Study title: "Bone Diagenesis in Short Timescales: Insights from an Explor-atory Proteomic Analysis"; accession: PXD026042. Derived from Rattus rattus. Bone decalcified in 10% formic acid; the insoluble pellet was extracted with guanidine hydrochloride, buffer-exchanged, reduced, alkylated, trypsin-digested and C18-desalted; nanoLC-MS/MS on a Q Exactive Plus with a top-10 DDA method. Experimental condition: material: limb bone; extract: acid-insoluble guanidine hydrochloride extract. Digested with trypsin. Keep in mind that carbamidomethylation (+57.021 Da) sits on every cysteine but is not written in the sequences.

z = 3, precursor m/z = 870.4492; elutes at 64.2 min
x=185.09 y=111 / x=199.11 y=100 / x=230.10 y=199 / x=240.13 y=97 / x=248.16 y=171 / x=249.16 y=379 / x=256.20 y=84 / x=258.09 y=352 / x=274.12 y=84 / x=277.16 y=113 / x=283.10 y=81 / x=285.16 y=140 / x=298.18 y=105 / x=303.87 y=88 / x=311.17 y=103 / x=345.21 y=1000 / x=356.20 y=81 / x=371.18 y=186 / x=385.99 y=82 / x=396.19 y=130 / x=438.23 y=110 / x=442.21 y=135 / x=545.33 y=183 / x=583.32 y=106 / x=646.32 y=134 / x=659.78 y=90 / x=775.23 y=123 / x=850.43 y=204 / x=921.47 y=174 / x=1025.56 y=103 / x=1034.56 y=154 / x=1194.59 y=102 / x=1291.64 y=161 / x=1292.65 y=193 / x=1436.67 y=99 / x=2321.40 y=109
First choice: LYQGNLAVTTLGSPCLAW(+3.99)DSLPTK (confidence 40%)
Fragment matches: 248.16 = y2; 345.21 = y3; 545.33 = y5; 850.43 = y7; 921.47 = y8; 1034.56 = y9; 1194.59 = y10; 1291.64 = y11; 646.32 = y11^2+; 277.16 = b2; 249.16 = a2; 185.09 = int SP; 199.11 = int PT; 230.10 = int PC-CO; 258.09 = int PC; 274.12 = int CL; 285.16 = int GNL; 298.18 = int SLP; 371.18 = int PCL; 442.21 = int PCLA; 1292.65 = y11 iso1